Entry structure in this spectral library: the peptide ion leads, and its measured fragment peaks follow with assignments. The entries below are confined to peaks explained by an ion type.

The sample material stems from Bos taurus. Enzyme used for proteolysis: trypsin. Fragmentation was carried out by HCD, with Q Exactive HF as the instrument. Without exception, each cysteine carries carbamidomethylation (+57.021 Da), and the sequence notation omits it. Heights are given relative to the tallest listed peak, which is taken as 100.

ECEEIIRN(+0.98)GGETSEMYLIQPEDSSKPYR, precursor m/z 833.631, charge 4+
    1392.671 <19> <y24^2>
    1319.649 <13> <y11>
    1279.583 <29> <y22^2>
    1270.530 <8> <b11-H2O>
    1207.558 <35> <y10 13C>
    1206.564 <30> <y10>
    1189.548 <12> <y10-NH3>
    1188.558 <5> <y10-H2O>
    1078.513 <100> <y9>
    1022.468 <15> <y17^2>
    981.456 <5> <y8>
    852.421 <9> <y7>
    803.340 <5> <b14^2>
    798.403 <11> <y13^2>
    794.330 <8> <b14-H2O^2>
    737.395 <10> <y6>
    720.381 <7> <y6-NH3>
    716.874 <6> <y12^2>
    660.329 <9> <y11^2>
    595.279 <30> <y10-NH3^2>
    594.785 <17> <y10-H2O^2>
    539.760 <32> <y9^2>
    530.154 <13> <b4-H2O>
    435.234 <13> <y3>
    408.193 <7> <MYL internal>
    401.113 <8> <b3-H2O>
    290.081 <9> <b2>
    272.070 <15> <b2-H2O>
    242.149 <9> <IQ internal>
    175.118 <7> <y1>
    136.076 <17> <Y immonium>
Confidence: high